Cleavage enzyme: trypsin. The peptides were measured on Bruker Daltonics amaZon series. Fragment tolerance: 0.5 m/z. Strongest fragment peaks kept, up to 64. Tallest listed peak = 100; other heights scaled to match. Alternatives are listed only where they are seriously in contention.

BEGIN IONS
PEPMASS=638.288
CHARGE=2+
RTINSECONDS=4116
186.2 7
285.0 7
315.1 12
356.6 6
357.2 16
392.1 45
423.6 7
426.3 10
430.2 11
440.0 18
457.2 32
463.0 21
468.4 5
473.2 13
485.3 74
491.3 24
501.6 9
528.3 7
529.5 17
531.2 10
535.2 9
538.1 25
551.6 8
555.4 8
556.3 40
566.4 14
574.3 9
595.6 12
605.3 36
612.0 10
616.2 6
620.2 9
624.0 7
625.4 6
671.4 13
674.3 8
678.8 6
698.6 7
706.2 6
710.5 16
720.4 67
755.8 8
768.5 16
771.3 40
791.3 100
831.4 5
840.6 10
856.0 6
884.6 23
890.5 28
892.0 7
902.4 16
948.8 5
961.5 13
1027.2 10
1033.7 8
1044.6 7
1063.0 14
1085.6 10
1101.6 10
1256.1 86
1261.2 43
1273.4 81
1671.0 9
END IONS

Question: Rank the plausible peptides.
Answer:
* AGWAVADNVC[Carbamidomethyl]GR | confident

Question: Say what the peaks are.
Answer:
ion	m/z
b3	315.1
y3	392.1
a5	457.2
y4-H2O	473.2
b5	485.3
y4	491.3
a6	528.3
b6	556.3
y10^2	574.3
y5	605.3
b7	671.4
y6	720.4
y7	791.3
b9	884.6
y8	890.5
y9	961.5
b10	1044.6
b11	1101.6

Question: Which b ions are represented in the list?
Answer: b3, b5, b6, b7, b9, b10 and b11.

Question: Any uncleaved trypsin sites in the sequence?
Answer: Zero.

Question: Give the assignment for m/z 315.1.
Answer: The peak at m/z 315.1 is the ion b3, which here means the first 3 residues (AGW), charge 1+.